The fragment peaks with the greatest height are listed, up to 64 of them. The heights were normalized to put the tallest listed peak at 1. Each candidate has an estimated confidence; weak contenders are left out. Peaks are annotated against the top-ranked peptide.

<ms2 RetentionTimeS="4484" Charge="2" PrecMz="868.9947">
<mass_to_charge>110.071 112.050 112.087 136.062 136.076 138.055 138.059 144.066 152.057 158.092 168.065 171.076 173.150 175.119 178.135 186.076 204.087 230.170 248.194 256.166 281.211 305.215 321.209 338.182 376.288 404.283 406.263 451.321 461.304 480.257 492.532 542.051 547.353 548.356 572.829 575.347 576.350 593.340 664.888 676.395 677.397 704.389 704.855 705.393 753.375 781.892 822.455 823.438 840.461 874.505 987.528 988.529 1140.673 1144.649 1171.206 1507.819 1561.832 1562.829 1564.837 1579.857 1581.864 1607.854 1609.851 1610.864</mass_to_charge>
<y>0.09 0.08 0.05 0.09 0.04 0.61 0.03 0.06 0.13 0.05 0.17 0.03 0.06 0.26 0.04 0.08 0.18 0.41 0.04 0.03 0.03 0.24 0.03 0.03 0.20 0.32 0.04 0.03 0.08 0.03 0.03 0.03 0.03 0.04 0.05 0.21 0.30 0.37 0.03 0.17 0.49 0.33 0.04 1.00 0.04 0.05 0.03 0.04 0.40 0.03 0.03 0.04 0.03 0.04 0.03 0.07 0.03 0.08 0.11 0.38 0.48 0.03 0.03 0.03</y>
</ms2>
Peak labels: y1 (175.119) | y2 (338.182) | y4 (480.257) | y5 (593.340) | y7 (1140.673) | b4 (1144.649) | b4++ (572.829) | b6++ (664.888) | y1-NH3 (158.092) | R-NH3 immonium (112.087) | Y immonium (136.076) | cleaved tag (305.215)
Candidate sequences:
1. [TMTpro]-YEK[TMTpro]DIAAYR	0.90
PTMs: a TMTpro tag on the N-terminus and a TMTpro tag on K3; Calculated monoisotopic mass: 1735.9754 Da; Precursor error: -0.3 ppm; Explained intensity: 14%; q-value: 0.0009; Observed mass: 1735.975 Da; Order taken from the database: Y1-E2, K3-D4

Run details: The sample was obtained from Homo sapiens. For digestion, trypsin was used. The measurements used Orbitrap Exploris 480 as the mass spectrometer and HCD for fragmentation.